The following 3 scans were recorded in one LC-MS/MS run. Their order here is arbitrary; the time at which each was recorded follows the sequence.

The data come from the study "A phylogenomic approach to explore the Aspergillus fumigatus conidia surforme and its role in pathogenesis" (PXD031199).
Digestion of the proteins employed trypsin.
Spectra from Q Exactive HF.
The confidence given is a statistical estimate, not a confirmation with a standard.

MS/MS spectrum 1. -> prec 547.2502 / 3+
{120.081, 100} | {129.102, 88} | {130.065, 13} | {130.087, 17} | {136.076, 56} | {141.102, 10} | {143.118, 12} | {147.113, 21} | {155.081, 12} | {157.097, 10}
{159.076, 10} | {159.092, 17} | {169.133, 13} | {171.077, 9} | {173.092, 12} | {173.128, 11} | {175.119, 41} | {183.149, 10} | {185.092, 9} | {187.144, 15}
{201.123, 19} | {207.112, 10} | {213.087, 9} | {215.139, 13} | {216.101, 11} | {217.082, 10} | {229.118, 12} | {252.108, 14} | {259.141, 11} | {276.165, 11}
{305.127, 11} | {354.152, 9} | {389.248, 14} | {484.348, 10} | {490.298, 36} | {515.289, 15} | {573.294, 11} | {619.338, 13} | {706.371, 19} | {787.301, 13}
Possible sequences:
1) SFHNGEDFSETLTR (0.99)
Ion assignments:
120.08 immonium F
175.12 y1+
207.11 a2+
259.14 y2-NH3+
276.17 y2+
354.15 b3-H2O+
389.25 y3+
490.30 y4+
619.34 y5+
706.37 y6+
787.30 b7+
RT: 42.9 min

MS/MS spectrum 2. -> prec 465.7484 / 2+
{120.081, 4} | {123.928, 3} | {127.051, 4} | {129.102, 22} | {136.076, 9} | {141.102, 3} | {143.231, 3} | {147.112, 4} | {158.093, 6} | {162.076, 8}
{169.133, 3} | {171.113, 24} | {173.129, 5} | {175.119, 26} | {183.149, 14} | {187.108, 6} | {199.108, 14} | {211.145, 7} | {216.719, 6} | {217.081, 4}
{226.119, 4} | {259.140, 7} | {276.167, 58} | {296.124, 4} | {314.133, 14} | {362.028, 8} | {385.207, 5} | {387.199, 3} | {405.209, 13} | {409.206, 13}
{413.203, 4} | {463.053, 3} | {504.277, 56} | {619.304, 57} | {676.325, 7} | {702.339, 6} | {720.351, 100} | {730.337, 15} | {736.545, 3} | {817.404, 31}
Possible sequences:
1) LPTDVETR (0.99)
Ion assignments:
158.09 y1-NH3+
171.11 int PT-CO
175.12 y1+
183.15 a2+
199.11 int PT
211.15 b2+
217.08 int TD
259.14 y2-NH3+
276.17 y2+
296.12 int PTD-H2O
314.13 int PTD
387.20 y3-H2O+
405.21 y3+
409.21 y7++
413.20 int PTDV
504.28 y4+
619.30 y5+
702.34 y6-H2O+
720.35 y6+
817.40 y7+
RT: 27.9 min

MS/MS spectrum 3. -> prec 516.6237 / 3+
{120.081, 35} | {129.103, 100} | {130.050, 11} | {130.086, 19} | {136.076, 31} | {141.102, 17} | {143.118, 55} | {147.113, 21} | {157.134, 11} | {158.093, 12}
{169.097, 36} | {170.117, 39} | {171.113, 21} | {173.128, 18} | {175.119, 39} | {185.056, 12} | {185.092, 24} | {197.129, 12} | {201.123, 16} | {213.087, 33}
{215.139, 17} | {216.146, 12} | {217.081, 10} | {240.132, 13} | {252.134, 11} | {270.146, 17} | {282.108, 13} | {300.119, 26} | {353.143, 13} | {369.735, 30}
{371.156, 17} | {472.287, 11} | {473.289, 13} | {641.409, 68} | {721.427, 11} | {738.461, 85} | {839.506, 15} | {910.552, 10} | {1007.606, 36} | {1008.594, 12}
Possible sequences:
1) GLPDSAPATPPKQLR (0.99)
Ion assignments:
143.12 a2+
158.09 y1-NH3+
171.11 b2+
175.12 y1+
240.13 int APA
252.13 int PAT-H2O
270.15 int PAT
282.11 int PDS-H2O
300.12 int PDS
369.74 y6++
371.16 int PDSA
641.41 y5+
738.46 y6+
839.51 y7+
910.55 y8+
1007.61 y9+
RT: 41.5 min